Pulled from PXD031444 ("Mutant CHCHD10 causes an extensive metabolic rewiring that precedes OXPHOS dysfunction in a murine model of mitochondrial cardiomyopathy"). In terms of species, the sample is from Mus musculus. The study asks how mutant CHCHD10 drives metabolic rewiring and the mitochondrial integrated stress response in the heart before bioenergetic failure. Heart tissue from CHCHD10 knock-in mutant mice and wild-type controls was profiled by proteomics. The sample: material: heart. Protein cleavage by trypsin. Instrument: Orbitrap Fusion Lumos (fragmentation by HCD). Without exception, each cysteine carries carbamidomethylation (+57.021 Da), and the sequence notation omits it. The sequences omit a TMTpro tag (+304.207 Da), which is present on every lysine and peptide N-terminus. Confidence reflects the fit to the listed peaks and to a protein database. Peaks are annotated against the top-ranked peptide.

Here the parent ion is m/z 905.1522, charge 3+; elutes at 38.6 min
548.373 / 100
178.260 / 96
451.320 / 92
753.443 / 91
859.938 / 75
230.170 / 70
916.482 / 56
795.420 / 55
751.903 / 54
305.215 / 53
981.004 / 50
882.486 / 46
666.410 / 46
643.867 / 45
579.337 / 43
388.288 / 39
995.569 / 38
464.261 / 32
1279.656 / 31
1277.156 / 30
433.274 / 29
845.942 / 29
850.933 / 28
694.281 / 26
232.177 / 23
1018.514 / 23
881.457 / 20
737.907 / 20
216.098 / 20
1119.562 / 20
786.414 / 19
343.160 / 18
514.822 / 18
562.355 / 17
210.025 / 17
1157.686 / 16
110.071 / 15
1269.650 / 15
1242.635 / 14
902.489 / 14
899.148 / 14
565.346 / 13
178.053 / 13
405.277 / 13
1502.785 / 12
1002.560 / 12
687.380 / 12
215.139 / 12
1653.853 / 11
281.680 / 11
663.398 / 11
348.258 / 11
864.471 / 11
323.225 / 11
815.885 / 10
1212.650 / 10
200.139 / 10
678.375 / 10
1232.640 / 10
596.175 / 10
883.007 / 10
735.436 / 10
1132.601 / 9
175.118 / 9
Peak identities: y1 451.320, y3 666.410, y4 753.443, y5 882.486, y6 995.569, b1 433.274, b3^2 514.822, b4 1157.686, b5^2 643.867, b6^2 687.380, b7 1502.785, b7^2 751.903, b8^2 795.420, b9^2 859.938, b10^2 916.482, b11^2 981.004, y2-17 562.355, y2-17^2 281.680, y4-18 735.436, y5-18 864.471, b6-18^2 678.375, b8-18^2 786.414, b9-18^2 850.933, a1 405.277, parent-18^3 899.148, internal-SQ 216.098, cleaved tag 305.215
Matches:
1. QKYEESQ[+0.9840]SELESSQK, probability 99%
Calculated monoisotopic mass: 2712.4276 Da
Precursor error: +2.7 ppm
Cleavages seen: 12 of 14
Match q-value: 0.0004
Order taken from the database: K2-Y3, S13-Q14